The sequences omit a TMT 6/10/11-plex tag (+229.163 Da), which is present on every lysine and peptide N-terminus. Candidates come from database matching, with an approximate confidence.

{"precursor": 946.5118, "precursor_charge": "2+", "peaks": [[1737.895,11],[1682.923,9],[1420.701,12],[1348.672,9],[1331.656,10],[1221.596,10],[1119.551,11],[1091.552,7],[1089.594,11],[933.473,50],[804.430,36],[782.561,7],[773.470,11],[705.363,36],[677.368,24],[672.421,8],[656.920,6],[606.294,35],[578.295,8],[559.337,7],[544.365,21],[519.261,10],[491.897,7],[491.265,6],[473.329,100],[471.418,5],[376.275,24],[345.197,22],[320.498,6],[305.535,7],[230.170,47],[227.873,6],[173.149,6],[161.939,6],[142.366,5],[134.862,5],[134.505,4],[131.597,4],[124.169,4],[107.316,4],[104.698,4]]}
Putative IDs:
1) DSSSVVEWTQAPK (99%)
Formula: C78[13C]8H136N18[15N]2O27
Marked peaks:
- intact tag, 230.170
- b1, 345.197
- y1, 376.275
- y2, 473.329
- a3, 491.265
- b3, 519.261
- y3, 544.365
- a4, 578.295
- b4, 606.294
- y4, 672.421
- a5, 677.368
- b5, 705.363
- y5, 773.470
- b6, 804.430
- b7, 933.473
- a8, 1091.552
- b8, 1119.551

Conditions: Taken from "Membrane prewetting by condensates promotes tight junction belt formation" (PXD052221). Species sampled: Canis lupus familiaris. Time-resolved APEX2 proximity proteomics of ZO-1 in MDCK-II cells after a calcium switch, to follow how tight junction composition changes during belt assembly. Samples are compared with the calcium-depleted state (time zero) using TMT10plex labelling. Proteolysis: trypsin. The mass spectrometer used for acquisition was Orbitrap Fusion Lumos.